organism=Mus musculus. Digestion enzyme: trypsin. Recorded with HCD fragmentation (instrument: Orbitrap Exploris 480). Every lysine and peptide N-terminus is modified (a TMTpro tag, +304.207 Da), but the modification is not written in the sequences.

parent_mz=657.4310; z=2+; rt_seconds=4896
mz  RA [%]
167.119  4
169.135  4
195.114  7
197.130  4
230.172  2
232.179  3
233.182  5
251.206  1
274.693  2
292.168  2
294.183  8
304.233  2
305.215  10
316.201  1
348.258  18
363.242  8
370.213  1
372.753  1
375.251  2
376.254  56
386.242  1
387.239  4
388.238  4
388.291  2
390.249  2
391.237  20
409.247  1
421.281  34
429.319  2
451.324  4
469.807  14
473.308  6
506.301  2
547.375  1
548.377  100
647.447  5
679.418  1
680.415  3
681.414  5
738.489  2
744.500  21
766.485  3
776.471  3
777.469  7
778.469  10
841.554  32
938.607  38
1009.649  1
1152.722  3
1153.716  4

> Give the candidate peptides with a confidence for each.
1. APPPVPK: near certain

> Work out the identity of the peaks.
167.119,internal-PP-CO
169.135,internal-PV-CO
195.114,internal-PP
197.130,internal-PV
292.168,internal-PPP
294.183,internal-PPV
305.215,intact tag
348.258,a1
372.753,y4 2+
376.254,b1
391.237,internal-PPPV
421.281,y5 2+
451.324,y1
469.807,y6 2+
473.308,b2
548.377,y2
647.447,y3
738.489,a5
744.500,y4
766.485,b5
841.554,y5
938.607,y6

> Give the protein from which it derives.
Disks large-associated protein 1 (Dlgap1, Q9D415), residues 927 to 933 (shared; other genes: 1).

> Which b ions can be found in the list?
b1, b2 and b5.